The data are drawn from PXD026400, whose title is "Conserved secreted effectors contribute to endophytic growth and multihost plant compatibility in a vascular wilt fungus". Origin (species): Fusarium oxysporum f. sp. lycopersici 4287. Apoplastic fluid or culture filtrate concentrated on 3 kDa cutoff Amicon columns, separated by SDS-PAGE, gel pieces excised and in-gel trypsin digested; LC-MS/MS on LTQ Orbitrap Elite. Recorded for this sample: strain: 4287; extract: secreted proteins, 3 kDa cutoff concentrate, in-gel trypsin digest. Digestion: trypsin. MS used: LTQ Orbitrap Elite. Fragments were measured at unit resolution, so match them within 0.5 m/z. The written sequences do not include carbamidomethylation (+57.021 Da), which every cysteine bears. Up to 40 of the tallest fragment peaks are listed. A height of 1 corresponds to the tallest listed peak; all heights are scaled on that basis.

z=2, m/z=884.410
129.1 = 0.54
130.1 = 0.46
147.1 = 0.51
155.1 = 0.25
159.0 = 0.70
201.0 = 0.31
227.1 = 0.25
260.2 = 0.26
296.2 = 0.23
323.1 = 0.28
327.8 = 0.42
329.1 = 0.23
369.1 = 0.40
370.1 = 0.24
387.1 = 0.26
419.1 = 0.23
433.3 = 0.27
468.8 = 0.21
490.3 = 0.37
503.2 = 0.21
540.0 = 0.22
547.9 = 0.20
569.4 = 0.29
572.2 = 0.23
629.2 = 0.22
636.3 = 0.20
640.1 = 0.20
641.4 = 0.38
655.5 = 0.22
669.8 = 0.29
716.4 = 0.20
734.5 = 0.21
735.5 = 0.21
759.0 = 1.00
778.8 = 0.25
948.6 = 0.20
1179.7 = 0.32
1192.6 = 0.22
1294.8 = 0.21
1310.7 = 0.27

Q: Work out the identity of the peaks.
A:
147.1: y(1) +K
260.2: y(2) +L
1179.7: y(9)
1310.7: y(10) +M
201.0: b(2) +EA
387.1: b(4) +AD
129.1: y(1)-18
369.1: b(4)-18
572.2: b(6)-17
159.0: immonium W

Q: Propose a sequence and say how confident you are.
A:
  EAADAMGNYRDQWLK | 99%